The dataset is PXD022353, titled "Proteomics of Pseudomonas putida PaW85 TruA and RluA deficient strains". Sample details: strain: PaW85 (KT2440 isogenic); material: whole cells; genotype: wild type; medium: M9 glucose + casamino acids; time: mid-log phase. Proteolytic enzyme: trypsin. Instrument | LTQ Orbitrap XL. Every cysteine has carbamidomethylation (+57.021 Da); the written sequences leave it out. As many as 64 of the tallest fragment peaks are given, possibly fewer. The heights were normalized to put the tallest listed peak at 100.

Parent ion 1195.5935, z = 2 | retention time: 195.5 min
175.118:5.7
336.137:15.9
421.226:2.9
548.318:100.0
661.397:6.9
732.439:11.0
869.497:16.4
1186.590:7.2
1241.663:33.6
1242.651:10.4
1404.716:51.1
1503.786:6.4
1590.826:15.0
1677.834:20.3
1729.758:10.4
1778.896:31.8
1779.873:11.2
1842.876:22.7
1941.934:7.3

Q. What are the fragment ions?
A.
y1 175.118
b3 336.137
y4 548.318
y5 661.397
y6 732.439
y7 869.497
precursor-H2O++ 1186.590
y11 1241.663
y12 1404.716
y13 1503.786
y14 1590.826
y15 1677.834
b16 1729.758
y16 1778.896
b17 1842.876
y17 1941.934

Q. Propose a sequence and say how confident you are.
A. FMGLYTSSVYGESVHAIPYIR
Confidence: 0.99